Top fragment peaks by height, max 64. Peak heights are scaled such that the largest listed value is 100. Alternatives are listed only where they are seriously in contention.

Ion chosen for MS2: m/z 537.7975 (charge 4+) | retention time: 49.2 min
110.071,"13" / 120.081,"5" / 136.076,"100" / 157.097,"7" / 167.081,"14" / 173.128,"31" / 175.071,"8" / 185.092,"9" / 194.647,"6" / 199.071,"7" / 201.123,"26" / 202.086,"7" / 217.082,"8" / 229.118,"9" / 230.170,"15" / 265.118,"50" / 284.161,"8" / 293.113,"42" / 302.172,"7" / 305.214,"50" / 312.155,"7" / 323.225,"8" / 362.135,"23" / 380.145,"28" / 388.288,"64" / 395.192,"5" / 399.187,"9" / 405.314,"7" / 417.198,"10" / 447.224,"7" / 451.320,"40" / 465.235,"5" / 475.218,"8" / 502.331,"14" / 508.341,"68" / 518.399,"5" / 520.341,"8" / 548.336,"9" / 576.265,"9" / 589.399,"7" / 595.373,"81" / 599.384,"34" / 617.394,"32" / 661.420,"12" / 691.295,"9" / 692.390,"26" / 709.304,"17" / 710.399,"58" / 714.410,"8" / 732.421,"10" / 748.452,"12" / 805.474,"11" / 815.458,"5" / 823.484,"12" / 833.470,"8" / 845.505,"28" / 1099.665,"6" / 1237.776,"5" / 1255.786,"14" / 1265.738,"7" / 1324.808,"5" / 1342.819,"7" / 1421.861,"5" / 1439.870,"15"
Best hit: YESLTDPSK(+304.21)LDSGK(+304.21)
Chance of being right: 0.99
Modifications: a TMTpro tag on K9 and a TMTpro tag on K14 | Monoisotopic mass: 2147.1607 Da | Mass error: +0.1 ppm | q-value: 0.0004 | Observed mass: 2147.161 Da
Interpreted peaks: 451.320 (y_1) | 508.341 (y_2) | 595.373 (y_3) | 710.399 (y_4) | 823.484 (y_5) | 1255.786 (y_6) | 1342.819 (y_7) | 1439.870 (y_8) | 293.113 (b_2) | 380.145 (b_3) | 709.304 (b_6) | 692.390 (y_4-H2O) | 805.474 (y_5-H2O) | 1237.776 (y_6-H2O) | 1324.808 (y_7-H2O) | 1421.861 (y_8-H2O) | 362.135 (b_3-H2O) | 475.218 (b_4-H2O) | 576.265 (b_5-H2O) | 691.295 (b_6-H2O) | 265.118 (a_2) | 157.097 (int PS-CO) | 167.081 (int PS-H2O) | 173.128 (int SL-CO) | 185.092 (int PS) | 199.071 (int ES-H2O) | 201.123 (int SL) | 217.082 (int ES) | 229.118 (int LD) | 284.161 (int SLT-H2O) | 302.172 (int SLT) | 417.198 (int SLTD) | 502.331 (int SK(+304.21)-H2O) | 520.341 (int SK(+304.21)) | 599.384 (int PSK(+304.21)-H2O) | 617.394 (int PSK(+304.21)) | 661.420 (int K(+304.21)LD) | 732.421 (int DPSK(+304.21)) | 748.452 (int SK(+304.21)LD) | 845.505 (int PSK(+304.21)LD) | 136.076 (immonium Y) | 305.214 (cleaved tag)

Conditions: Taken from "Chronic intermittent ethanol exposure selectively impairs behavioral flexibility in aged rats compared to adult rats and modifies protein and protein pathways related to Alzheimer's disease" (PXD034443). The sample was obtained from Rattus norvegicus. Conditions of this sample: material: hippocampus; time: young adult (8 weeks old at start); tmt mix: ethanol gavage and water gavage rats; fraction: 19. Protease used: trypsin. The data come from Q Exactive HF.